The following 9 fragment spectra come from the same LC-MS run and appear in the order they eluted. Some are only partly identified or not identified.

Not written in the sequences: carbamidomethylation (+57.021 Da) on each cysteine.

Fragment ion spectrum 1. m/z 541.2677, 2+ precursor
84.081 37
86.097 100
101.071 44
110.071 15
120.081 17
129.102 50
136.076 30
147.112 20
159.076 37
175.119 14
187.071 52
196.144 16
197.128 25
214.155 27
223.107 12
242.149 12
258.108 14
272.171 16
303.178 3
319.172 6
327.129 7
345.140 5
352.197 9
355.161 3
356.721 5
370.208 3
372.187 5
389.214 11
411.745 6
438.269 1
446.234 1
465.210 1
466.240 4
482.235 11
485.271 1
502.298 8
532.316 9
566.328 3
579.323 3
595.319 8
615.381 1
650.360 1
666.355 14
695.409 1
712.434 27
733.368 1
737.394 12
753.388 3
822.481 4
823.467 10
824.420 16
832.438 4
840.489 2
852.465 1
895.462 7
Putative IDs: {"DAASAAIYGSR": "85%", "DAASSAIYGAR": "10%"}
Matched peaks, assuming the first: 175.119 y1 | 319.172 y3 | 482.235 y4 | 595.319 y5 | 666.355 y6 | 737.394 y7 | 824.420 y8 | 895.462 y9 | 187.071 b2 | 258.108 b3 | 345.140 b4 | 465.210 y4-NH3 | 327.129 b4-H2O | 159.076 a2 | 86.097 imm L/I | 136.076 imm Y

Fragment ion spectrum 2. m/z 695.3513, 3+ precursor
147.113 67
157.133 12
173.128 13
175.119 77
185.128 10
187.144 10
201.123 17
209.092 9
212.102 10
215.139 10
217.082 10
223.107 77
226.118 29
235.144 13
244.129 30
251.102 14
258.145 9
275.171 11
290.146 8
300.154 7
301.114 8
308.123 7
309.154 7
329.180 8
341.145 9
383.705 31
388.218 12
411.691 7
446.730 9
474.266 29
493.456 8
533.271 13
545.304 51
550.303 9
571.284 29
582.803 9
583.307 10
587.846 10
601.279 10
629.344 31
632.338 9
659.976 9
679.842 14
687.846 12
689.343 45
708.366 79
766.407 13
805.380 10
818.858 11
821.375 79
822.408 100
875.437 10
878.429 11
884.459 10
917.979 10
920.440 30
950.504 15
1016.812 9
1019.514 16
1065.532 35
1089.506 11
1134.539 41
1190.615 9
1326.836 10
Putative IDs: {"SYGAKGQD(+14.02)VVDKNYAAIDR": "50%", "SYGAK(+14.02)GQDVVDKNYAAIDR": "40%"}
Matched peaks, assuming the first: 175.119 y1 | 290.146 y2 | 474.266 y4 | 545.304 y5 | 708.366 y6 | 822.408 y7 | 950.504 y8 | 1065.532 y9 | 533.271 y9²⁺ | 582.803 y10²⁺ | 632.338 y11²⁺ | 251.102 b2 | 308.123 b3 | 821.375 b8 | 920.440 b9 | 1019.514 b10 | 1134.539 b11 | 805.380 y7-NH3 | 687.846 y12-H2O²⁺ | 679.842 b13-H2O²⁺ | 223.107 a2 | 689.343 parent-H2O³⁺ | 157.133 internal AI-CO | 185.128 internal AI | 244.129 internal DK | 300.154 internal AID | 583.307 y10²⁺ isotope

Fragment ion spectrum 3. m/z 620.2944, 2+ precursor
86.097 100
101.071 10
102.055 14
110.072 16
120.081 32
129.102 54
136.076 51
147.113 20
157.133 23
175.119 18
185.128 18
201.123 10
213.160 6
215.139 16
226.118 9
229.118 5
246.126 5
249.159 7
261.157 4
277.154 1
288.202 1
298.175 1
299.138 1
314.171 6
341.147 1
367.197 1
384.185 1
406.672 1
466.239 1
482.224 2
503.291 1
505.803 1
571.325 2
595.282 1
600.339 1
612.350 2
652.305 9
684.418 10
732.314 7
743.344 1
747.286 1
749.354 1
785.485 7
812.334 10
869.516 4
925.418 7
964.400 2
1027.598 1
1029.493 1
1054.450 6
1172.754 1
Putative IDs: {"AIELCGEYQR via the M+1 peak": "50%", "ALELCGEYQR via the M+1 peak": "50%"}
Matched peaks, assuming the first: 175.119 y1 | 466.239 y3 | 595.282 y4 | 652.305 y5 | 812.334 y6 | 406.672 y6²⁺ | 925.418 y7 | 185.128 b2 | 314.171 b3 | 157.133 a2 | 86.097 imm L/I | 101.071 imm Q | 102.055 imm E | 136.076 imm Y

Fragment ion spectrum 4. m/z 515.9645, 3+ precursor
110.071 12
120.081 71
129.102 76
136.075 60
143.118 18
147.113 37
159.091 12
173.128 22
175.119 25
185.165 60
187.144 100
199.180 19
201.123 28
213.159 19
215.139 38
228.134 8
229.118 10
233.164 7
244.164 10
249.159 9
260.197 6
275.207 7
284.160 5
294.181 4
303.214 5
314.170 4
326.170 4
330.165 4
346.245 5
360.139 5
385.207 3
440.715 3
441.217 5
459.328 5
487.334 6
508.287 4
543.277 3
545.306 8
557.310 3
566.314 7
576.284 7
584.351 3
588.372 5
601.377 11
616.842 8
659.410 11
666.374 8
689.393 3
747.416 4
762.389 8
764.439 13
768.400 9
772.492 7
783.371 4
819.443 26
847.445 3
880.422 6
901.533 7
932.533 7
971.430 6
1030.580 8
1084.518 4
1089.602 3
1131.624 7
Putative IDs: {"TIVTTEEIAEIAKK": "75%"}
Matched peaks: 147.113 y1 | 275.207 y2 | 346.245 y3 | 459.328 y4 | 588.372 y5 | 659.410 y6 | 772.492 y7 | 901.533 y8 | 1030.580 y9 | 1131.624 y10 | 566.314 y10²⁺ | 616.842 y11²⁺ | 666.374 y12²⁺ | 215.139 b2 | 129.102 y1-H2O | 557.310 y10-H2O²⁺ | 187.144 a2 | 314.170 internal EIA | 360.139 internal TEE | 385.207 internal AEIA

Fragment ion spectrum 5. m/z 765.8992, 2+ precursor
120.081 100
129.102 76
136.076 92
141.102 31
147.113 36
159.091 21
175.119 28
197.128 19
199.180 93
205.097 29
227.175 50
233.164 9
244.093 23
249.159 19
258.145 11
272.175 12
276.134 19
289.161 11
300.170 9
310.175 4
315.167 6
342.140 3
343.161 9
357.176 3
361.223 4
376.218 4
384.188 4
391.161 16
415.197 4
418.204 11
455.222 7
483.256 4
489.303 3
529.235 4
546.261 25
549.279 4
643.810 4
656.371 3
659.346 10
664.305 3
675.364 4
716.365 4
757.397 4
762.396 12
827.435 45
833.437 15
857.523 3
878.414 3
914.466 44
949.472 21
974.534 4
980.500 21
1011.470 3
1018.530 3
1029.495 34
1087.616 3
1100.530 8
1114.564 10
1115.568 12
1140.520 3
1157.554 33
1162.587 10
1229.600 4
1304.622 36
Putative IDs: unidentified

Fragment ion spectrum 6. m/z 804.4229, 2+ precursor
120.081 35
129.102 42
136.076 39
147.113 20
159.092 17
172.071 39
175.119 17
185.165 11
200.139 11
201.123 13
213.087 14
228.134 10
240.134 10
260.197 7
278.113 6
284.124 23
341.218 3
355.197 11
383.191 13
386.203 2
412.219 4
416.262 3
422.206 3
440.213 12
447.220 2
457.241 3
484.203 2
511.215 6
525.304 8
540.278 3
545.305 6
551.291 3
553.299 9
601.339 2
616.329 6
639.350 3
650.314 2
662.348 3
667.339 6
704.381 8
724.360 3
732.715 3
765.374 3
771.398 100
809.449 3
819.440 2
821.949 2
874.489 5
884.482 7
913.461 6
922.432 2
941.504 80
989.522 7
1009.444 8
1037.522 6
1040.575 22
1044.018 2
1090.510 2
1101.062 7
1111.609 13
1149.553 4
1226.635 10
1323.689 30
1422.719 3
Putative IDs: {"GNLPDAVGIPEEQLR": "99%"}
Matched peaks: 175.119 y1 | 416.262 y3 | 545.305 y4 | 771.398 y6 | 884.482 y7 | 941.504 y8 | 1040.575 y9 | 1111.609 y10 | 1226.635 y11 | 1323.689 y12 | 662.348 y12²⁺ | 172.071 b2 | 667.339 b7 | 724.360 b8 | 650.314 b7-NH3 | 819.440 b9-H2O | 639.350 a7 | 200.139 internal NL-CO | 213.087 internal PD | 228.134 internal NL | 284.124 internal PDA | 341.218 internal AVGI | 383.191 internal PDAV | 440.213 internal NLPD | 484.203 internal PEEQ | 553.299 internal PDAVGI

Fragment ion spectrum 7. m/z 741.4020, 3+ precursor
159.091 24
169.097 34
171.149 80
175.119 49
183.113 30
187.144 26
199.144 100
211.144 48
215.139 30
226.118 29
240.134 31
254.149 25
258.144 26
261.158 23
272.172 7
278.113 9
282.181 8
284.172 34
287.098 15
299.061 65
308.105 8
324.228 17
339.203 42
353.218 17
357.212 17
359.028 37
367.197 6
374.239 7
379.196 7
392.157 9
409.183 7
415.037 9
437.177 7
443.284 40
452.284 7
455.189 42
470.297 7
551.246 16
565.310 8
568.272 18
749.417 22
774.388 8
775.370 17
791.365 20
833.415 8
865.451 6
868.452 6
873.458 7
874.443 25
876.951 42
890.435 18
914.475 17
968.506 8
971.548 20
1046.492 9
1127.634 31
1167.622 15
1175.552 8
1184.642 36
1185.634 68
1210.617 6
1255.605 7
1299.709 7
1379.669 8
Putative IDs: {"VVISAPAGNDLPTIVYN(+0.98)VNHK": "45%", "VVISAPAGNDLPTIVYNVN(+0.98)HK": "40%"}
Matched peaks, assuming the first: 284.172 y2 | 775.370 y6 | 874.443 y7 | 1185.634 y10 | 876.951 y16²⁺ | 199.144 b2 | 470.297 b5 | 1167.622 y10-H2O | 452.284 b5-H2O | 171.149 a2 | 226.118 internal PAG | 240.134 internal APA | 287.098 internal GND | 455.189 internal PAGND | 568.272 internal PAGNDL

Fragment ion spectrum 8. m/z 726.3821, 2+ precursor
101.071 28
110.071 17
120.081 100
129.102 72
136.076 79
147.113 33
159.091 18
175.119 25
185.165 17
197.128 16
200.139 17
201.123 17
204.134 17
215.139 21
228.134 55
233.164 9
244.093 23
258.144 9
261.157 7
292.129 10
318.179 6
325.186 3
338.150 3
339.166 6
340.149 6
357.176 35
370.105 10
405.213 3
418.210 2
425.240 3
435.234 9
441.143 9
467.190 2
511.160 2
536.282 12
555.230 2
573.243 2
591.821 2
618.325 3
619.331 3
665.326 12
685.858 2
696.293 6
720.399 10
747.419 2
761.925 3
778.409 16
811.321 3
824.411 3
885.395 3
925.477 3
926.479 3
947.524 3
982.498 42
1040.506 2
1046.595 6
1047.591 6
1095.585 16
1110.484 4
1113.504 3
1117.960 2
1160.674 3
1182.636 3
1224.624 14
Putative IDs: {"INELGFIQ(+0.98)TPYR": "99%"}
Matched peaks: 175.119 y1 | 435.234 y3 | 536.282 y4 | 665.326 y5 | 778.409 y6 | 925.477 y7 | 982.498 y8 | 1095.585 y9 | 1224.624 y10 | 228.134 b2 | 357.176 b3 | 418.210 y3-NH3 | 339.166 b3-H2O | 340.149 b3-NH3 | 200.139 a2 | 233.164 internal FI-CO | 244.093 internal NE | 261.157 internal FI | 318.179 internal LGF | 120.081 imm F | 136.076 imm Y | 926.479 y7 isotope

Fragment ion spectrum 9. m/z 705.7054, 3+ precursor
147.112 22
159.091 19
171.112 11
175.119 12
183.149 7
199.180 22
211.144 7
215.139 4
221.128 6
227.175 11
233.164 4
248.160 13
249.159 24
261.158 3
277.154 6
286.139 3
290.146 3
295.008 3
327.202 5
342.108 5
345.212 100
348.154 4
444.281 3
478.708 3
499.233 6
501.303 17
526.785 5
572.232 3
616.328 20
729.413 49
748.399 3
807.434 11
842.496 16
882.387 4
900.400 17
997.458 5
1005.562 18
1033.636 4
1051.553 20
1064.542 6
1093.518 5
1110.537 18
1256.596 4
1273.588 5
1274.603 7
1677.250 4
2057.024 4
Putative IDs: no reliable match

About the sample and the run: Peptides were produced with trypsin as the protease. Spectra were acquired on Q Exactive HF.